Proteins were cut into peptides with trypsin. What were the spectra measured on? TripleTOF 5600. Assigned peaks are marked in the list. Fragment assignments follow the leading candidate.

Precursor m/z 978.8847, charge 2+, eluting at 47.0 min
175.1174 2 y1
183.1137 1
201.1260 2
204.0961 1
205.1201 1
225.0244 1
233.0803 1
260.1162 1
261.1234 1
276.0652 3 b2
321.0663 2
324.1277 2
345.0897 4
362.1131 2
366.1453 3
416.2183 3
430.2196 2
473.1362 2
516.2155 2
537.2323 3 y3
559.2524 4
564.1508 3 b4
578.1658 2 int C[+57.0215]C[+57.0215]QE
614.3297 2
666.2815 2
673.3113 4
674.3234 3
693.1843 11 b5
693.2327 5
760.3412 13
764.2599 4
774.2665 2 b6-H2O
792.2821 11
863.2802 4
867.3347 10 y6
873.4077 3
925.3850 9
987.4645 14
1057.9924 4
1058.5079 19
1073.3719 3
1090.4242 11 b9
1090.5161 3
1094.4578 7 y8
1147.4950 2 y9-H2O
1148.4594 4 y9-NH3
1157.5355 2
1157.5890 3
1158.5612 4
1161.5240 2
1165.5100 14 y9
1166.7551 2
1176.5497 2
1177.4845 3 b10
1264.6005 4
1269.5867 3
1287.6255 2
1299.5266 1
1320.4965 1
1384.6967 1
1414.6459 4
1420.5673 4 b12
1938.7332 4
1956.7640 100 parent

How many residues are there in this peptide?
15 residues in total.

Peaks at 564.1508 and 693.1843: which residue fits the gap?
With a residue mass of 129.0426, glutamate (E) matches the gap of 129.0335.

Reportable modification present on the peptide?
Yes. Mods: carbamidomethylation on C2, carbamidomethylation on C3, oxidation on W13 and carbamidomethylation on C14.

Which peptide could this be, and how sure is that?
DC[+57.0215]C[+57.0215]QEVANISNEW[+15.9949]C[+57.0215]R, very likely, 85% / none of these, long shot, 15%